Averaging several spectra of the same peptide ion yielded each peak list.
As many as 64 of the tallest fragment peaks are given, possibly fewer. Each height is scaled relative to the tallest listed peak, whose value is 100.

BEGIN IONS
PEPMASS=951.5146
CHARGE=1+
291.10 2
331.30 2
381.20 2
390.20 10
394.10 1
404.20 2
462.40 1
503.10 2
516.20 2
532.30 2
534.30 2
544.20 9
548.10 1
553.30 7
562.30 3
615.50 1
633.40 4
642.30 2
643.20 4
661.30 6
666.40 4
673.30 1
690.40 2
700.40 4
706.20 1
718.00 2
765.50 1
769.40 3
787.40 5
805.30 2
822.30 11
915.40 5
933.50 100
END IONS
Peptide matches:
#1 EGVLYVGSK	99%
Theoretical neutral mass: 950.5073 Da; Matched intensity: 79%; Order not fixed by the main ion series: G2-V3, G7-K9
Peak identities: prec-H2O 933.50, y8 822.30, y4 390.20, b5-H2O 544.20, y5 553.30, b6 661.30, b8-H2O 787.40, y6 666.40, b7-H2O 700.40, b6-H2O 643.20

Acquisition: The biological source of the sample is Rattus norvegicus. Frag. method: CID. The fragment scans are low resolution (about ±0.5 m/z).